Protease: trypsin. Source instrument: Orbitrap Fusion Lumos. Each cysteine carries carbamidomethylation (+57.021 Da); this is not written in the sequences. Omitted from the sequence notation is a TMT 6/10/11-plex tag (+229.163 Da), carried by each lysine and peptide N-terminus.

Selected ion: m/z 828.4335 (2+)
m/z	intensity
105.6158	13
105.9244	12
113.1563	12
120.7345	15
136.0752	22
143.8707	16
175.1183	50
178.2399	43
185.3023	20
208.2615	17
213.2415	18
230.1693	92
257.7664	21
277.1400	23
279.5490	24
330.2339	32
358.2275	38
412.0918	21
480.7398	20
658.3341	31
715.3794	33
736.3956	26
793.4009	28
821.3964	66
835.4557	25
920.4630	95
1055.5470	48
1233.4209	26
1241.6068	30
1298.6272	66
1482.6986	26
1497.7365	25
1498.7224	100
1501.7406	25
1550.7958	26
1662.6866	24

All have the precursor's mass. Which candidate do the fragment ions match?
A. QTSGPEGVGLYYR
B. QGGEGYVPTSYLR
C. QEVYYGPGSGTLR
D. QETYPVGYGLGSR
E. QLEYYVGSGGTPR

Answer: B
Matched ions (b and y): 3 for A, 10 for B, 3 for C, 3 for D and 3 for E.

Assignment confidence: 0.99
Labelled peaks: 175.1183 y1 +R, 736.3956 y6, 835.4557 y7 +V, 1055.5470 y9 +GY, 1241.6068 y11 +GE, 1298.6272 y12 +G, 358.2275 b1 +Q, 658.3341 b5, 821.3964 b6 +Y, 920.4630 b7 +V, 330.2339 a1, 793.4009 a6, 136.0752 immonium Y, 230.1693 tag ion